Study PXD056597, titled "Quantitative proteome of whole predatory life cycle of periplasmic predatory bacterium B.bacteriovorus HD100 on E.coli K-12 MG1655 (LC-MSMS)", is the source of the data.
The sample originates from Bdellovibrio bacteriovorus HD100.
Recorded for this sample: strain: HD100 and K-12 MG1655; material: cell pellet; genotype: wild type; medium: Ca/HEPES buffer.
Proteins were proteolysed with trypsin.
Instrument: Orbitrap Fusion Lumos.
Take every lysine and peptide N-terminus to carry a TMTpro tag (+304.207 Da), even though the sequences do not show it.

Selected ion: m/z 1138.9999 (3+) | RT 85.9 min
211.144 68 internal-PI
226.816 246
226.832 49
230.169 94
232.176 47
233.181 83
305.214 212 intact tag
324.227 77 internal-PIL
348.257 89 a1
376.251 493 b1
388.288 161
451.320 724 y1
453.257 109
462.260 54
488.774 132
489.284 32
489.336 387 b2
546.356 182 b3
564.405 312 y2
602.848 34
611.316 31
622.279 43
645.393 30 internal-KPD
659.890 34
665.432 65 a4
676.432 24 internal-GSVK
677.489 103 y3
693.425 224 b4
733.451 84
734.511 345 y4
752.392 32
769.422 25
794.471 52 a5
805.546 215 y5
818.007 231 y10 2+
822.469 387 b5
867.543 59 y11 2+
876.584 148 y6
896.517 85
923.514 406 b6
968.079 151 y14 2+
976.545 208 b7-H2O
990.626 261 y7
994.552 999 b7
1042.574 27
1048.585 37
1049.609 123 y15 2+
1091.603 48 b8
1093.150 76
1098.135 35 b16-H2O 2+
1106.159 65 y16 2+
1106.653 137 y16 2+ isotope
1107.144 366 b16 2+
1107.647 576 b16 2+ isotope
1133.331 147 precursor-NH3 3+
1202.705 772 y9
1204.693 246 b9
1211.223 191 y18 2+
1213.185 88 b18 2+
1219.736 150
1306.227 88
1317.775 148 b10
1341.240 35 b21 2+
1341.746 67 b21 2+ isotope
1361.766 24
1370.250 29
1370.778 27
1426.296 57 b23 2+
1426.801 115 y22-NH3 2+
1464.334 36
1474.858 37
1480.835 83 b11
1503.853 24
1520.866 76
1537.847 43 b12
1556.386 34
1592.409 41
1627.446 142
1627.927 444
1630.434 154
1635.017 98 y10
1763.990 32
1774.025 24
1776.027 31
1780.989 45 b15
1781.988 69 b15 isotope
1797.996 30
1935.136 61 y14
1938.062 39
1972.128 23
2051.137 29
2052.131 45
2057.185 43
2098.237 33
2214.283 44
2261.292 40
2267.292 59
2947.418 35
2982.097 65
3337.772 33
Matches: {"ALGFETAPILYGGSVKPDNAAGLIK": "99%"}
Chemical formula: C139[13C]21H259N31[15N]6O43 | Calculated monoisotopic mass: 3413.9744 Da | Precursor error: +1.0 ppm | Explained intensity: 75% | Bond coverage: 22 of 24 | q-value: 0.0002 | Source protein: Triosephosphate isomerase (tpiA, Q6MP18) | Species: Bdellovibrio bacteriovorus | Precursor neutral mass: 3413.978 Da | Order not shown by the fragments: G13-S14, P17-D18